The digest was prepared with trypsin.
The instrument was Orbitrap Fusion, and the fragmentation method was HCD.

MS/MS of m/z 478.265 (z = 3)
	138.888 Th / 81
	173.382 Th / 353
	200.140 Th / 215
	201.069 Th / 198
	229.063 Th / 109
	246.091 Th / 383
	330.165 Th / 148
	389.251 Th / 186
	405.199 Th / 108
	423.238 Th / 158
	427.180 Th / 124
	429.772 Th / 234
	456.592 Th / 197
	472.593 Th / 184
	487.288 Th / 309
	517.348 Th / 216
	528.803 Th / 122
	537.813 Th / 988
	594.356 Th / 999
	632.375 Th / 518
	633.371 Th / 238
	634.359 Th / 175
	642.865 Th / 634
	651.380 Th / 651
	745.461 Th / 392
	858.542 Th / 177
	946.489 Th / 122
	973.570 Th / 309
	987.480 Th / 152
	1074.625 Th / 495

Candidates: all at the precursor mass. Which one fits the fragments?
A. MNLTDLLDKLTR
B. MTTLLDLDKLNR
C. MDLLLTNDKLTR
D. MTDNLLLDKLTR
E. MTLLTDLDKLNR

MNLTDLLDKLTR, labeled A.

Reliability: secure, 99%
Peak identities: y10++ 594.356 | y9++ 537.813 | y11++ 651.380 | y11-NH3++ 642.865 | y5+ 632.375 | y9+ 1074.625 | y6+ 745.461 | b2+ 246.091 | y8++ 487.288 | y8+ 973.570 | y7++ 429.772 | y4+ 517.348 | y3+ 389.251 | prec-NH3+++ 472.593 | y7+ 858.542 | internal-LTD 330.165 | y9-H2O++ 528.803 | b2-NH3+ 229.063